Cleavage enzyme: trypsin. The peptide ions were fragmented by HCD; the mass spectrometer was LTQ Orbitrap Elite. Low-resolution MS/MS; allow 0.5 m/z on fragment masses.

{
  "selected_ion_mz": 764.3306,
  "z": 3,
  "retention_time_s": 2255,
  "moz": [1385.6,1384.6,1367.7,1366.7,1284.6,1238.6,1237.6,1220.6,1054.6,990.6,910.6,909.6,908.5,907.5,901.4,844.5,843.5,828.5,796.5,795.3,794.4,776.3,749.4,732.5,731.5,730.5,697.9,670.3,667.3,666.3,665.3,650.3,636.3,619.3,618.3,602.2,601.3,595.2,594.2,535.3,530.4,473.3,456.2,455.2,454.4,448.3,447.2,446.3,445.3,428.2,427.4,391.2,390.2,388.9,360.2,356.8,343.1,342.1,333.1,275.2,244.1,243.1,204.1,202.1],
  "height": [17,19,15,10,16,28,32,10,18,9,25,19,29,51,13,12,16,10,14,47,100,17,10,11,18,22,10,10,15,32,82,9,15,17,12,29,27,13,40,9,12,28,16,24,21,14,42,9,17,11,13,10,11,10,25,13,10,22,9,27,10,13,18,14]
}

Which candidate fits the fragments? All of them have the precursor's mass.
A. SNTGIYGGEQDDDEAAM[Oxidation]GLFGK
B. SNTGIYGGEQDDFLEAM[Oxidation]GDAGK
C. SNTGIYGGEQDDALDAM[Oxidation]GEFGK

Chosen: B (SNTGIYGGEQDDFLEAM[Oxidation]GDAGK).

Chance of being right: 0.99
What each peak is: 204.1 is y2, 275.2 is y3, 390.2 is y4, 447.2 is y5, 594.2 is y6, 665.3 is y7, 794.4 is y8, 907.5 is y9, 454.4 is y9^2, 1054.6 is y10, 1284.6 is y12, 828.5 is y16^2, 202.1 is b2, 360.2 is b4, 473.3 is b5, 636.3 is b6, 1237.6 is b12, 1384.6 is b13, 749.4 is b14^2, 776.3 is y8-18, 342.1 is b4-18, 455.2 is b5-18, 618.3 is b6-18, 619.3 is b12^2 or b6-17, 448.3 is y5+i, 595.2 is y6+i, 666.3 is y7+i, 795.3 is y8+i, 908.5 is y9+i, 1238.6 is b12+i, 1385.6 is b13+i